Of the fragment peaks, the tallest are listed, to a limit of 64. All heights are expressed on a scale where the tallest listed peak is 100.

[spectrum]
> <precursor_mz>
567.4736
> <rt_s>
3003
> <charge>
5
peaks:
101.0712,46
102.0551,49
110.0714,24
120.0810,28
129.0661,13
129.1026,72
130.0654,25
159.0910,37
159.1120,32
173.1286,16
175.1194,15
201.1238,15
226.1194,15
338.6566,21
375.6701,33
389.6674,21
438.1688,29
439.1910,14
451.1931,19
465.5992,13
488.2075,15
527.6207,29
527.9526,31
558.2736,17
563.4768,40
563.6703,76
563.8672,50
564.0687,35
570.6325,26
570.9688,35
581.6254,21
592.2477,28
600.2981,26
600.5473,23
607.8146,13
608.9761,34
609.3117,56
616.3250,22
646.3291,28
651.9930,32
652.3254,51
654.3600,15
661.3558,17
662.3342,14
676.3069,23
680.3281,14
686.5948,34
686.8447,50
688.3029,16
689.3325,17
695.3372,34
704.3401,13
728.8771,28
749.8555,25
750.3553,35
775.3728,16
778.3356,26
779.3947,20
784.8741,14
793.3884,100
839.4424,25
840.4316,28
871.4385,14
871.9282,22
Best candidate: DGHQPGWQSVPTHDPQVQDAANHAIK (possible, 60%)
Measured neutral mass: 2832.332 Da
Annotation:
immonium Q: 101.0712
immonium H: 110.0714
y1-H2O: 129.1026
immonium W: 159.0910
b7²⁺: 389.6674
b4: 438.1688
PTHD internal: 451.1931
b9-H2O²⁺: 488.2075
precursor-H2O⁵⁺: 563.8672
precursor-NH3⁵⁺: 564.0687
b6: 592.2477
y12²⁺: 646.3291
PTHDPQ internal: 676.3069
y13-NH3²⁺: 695.3372
b7: 778.3356
y8: 839.4424
y16²⁺: 871.4385

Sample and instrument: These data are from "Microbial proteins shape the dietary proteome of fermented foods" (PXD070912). The sample: material: tempeh; extract: SDS lysate, S-Trap tryptic peptides. The peptides result from digestion with trypsin. Note that the data were acquired on Orbitrap Exploris 480 with HCD fragmentation.